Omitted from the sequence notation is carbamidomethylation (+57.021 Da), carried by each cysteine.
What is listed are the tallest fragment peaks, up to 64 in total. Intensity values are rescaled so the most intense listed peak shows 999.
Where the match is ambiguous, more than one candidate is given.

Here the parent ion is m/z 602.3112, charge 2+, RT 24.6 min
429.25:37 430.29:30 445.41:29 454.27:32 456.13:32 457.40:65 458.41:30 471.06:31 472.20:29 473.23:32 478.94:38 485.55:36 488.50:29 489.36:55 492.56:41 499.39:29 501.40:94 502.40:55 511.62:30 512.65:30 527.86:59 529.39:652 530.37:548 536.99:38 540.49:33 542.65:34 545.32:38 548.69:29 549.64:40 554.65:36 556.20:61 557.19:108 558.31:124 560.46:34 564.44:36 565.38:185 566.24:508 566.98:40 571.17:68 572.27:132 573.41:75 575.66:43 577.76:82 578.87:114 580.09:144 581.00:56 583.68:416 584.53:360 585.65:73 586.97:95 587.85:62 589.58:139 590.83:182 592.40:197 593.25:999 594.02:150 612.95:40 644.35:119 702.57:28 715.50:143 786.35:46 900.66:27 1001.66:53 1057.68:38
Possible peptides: {"MATNAAAQNAIK": 0.90}
PTMs: none
Elemental formula: C49H86N16O17S
Error: +0.1 ppm
Intensity explained: 21%
Backbone bonds with an ion: 6 of 11
Measured neutral mass: 1202.608 Da
Explained peaks: 445.41 = y4 | 489.36 = b5 | 501.40 = y10^2 | 593.25 = precursor-18^2 | 644.35 = y6 | 715.50 = y7 | 900.66 = y9 | 1001.66 = y10 | 1057.68 = b11

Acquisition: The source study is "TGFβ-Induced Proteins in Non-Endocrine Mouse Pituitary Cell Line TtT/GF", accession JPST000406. Source species: Mus musculus. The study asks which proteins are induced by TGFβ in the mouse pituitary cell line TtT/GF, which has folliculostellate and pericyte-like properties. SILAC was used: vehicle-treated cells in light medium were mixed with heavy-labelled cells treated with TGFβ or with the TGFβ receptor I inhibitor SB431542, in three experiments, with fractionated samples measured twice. Sample conditions: strain: TtT/GF; material: cultured cells; silac mix: vehicle (light) and TGFβ (heavy); fraction: fraction 23. Proteins were subjected to digestion with trypsin. Recorded on LTQ Orbitrap. MS2 resolution: low (0.5 m/z tolerance).